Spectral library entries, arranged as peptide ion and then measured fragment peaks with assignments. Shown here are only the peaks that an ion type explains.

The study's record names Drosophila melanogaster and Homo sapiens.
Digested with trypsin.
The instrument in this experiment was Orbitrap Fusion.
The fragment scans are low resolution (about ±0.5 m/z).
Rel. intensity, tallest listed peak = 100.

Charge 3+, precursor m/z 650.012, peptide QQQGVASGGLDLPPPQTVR
175.1 11 y1
229.1 8 a2
300.8 10 y5++
349.3 31 y6++
397.9 75 y7++
425.1 16 b4-NH3
503.2 7 y4
524.2 14 b5-NH3
541.2 12 b5
583.2 7 y5-NH3
594.2 7 b6-H2O
595.2 7 b6-NH3
600.3 14 y5
612.3 9 b6
644.3 14 prec-H2O+++
682.3 7 b7-NH3
697.3 33 y6
698.3 17 y6 isotope
794.3 100 y7
795.3 54 y7 isotope
813.3 13 b9
907.4 6 y8
1041.4 13 b11
1042.4 8 b11 isotope
ID confidence: confident, 99%

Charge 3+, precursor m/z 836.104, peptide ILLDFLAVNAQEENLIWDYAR
120.0 28 immonium F
135.9 19 immonium Y
175.1 33 y1
199.1 22 a2
227.1 34 b2
246.1 18 y2
409.2 33 y3
524.1 25 y4
602.2 17 b5
710.2 100 y5
711.2 39 y5 isotope
786.3 16 b7
823.2 80 y6
824.3 22 y6 isotope
1050.4 23 y8
1179.6 18 y9
ID confidence: confident, 99%